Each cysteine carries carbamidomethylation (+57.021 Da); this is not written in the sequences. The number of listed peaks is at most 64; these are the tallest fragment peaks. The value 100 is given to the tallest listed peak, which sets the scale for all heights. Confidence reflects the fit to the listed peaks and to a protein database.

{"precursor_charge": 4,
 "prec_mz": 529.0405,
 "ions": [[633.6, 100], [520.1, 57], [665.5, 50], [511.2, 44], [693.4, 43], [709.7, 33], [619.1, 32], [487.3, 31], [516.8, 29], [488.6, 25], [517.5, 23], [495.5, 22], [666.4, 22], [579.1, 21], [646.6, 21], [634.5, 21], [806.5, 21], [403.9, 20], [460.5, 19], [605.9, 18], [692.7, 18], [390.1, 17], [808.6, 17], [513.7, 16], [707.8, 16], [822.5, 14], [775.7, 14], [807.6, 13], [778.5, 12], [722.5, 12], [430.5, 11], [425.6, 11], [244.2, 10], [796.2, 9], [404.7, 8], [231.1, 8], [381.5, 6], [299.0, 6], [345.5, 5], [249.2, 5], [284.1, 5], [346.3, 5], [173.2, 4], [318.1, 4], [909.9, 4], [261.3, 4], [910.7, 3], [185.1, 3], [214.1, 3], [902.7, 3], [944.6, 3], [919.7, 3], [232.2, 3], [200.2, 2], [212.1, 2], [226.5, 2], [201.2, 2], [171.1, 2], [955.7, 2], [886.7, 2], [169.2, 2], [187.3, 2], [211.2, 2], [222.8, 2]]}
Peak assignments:
487.3  y4
778.5  y7
646.6  y12^2+
709.7  b6
822.5  b7
919.7  b8
460.5  b8^2+
511.2  b9^2+
902.7  b8-NH3
244.2  y2-H2O or y4^2+
390.1  y3 or y7^2+
Hits:
1) RLNLPDLPTTTIGSFPQSR 99%
Mods: none; Matched intensity: 22%; Bonds covered: 6 of 18; Protein match: 5-methyltetrahydropteroyltriglutamate--homocysteine methyltransferase (metE, A6QE38); Residues whose order the peaks leave open: R1-D6, T10-I12, G13-F15, P16-R19

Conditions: Sample source (organism): Staphylococcus aureus subsp. aureus str. Newman. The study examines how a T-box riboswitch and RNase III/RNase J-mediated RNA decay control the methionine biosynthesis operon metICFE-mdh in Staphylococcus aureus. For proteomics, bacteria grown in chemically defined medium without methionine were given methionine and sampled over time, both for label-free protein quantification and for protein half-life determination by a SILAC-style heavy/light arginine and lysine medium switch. Conditions of this sample: strain: Newman; material: cells; medium: chemically defined medium without methionine; treatment: methionine addition after methionine deprivation; dose: 10 mM methionine. Proteins were proteolysed with trypsin. Low-resolution MS/MS; allow 0.5 m/z on fragment masses.